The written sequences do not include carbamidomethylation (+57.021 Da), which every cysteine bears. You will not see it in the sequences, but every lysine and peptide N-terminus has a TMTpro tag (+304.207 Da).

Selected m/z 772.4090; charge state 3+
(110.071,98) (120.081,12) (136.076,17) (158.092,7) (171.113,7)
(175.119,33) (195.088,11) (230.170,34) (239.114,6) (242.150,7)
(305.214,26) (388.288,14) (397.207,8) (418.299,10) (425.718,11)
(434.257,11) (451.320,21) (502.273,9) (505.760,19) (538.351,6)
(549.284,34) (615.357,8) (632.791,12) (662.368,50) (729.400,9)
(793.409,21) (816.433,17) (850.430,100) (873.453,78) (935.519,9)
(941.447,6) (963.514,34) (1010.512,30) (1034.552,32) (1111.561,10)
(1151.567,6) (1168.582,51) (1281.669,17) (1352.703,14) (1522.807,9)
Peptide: EDLMGLAIGTHGSNIQQAR
Confidence: 99%
Modified residues: only the fixed ones
Chemical formula: C91[13C]7H164N28[15N]2O32S
Calculated monoisotopic mass: 2314.2024 Da
Intensity explained: 83%
Bond coverage: 16 of 18
Species: Homo sapiens
Order not fixed by the main ion series: Q16-A18
Peak identities: 175.119 = y1 | 502.273 = y4 | 615.357 = y5 | 729.400 = y6 | 816.433 = y7 | 873.453 = y8 | 1010.512 = y9 | 505.760 = y9(2+) | 1111.561 = y10 | 1168.582 = y11 | 1281.669 = y12 | 1352.703 = y13 | 1522.807 = y15 | 434.257 = b1 | 549.284 = b2 | 662.368 = b3 | 793.409 = b4 | 850.430 = b5 | 963.514 = b6 | 1034.552 = b7 | 158.092 = y1-NH3 | 935.519 = a6 | 171.113 = int(GL) | 195.088 = int(HG) | 239.114 = int(TH) | 242.150 = int(IQ) | 110.071 = immonium H | 305.214 = tag ion

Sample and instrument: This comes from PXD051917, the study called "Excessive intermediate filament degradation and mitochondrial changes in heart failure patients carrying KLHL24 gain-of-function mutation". Source organism: Homo sapiens. Proteolysis: trypsin. Acquired on Orbitrap Exploris 480 with HCD.